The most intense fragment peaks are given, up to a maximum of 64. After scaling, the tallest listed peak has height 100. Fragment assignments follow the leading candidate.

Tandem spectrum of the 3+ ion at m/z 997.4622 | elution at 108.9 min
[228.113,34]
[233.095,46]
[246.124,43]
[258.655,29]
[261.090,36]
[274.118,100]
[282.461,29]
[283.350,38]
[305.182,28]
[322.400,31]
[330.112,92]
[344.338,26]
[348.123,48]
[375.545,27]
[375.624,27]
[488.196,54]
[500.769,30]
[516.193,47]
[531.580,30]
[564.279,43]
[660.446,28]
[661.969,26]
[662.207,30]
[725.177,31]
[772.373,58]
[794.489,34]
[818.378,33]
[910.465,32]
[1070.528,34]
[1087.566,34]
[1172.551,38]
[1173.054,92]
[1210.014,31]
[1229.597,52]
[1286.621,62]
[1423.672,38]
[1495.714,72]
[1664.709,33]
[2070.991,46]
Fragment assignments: y3 (305.18), y5 (564.28), y7 (772.37), y10 (1070.53), y12 (1286.62), y13 (1423.67), y22++ (1172.55), b2 (261.09), b3 (348.12), b3-H2O (330.11), b4-H2O (516.19), a2 (233.10), y22++ isotope (1173.05)
Call: EMSWIADTYANTIAHTDINAHAC[Carbamidomethyl]VTGK (probable)
Mods: carbamidomethylation on C23
Formula: C128H196N36O43S2
Calculated monoisotopic mass: 2989.3698 Da
Mass error: -1.7 ppm
Explained intensity: 40%
From protein: glutamate dehydrogenase [NAD(P)(+)] (glud1b, A0A8C4IDJ8)
Position in protein: 216-242
Taxon: Dicentrarchus labrax
Observed mass: 2989.365 Da
Residues the ladder does not order: E1-M2, W4-I5, A6-A14, T16-D17, I18-A20, H21-A22, C23-V24, T25-K27

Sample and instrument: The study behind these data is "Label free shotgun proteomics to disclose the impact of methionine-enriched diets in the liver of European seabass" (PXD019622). Taxonomy: Dicentrarchus labrax. The sample: material: liver; time: 85 days of feeding. Protease used: trypsin. Source instrument: Q Exactive.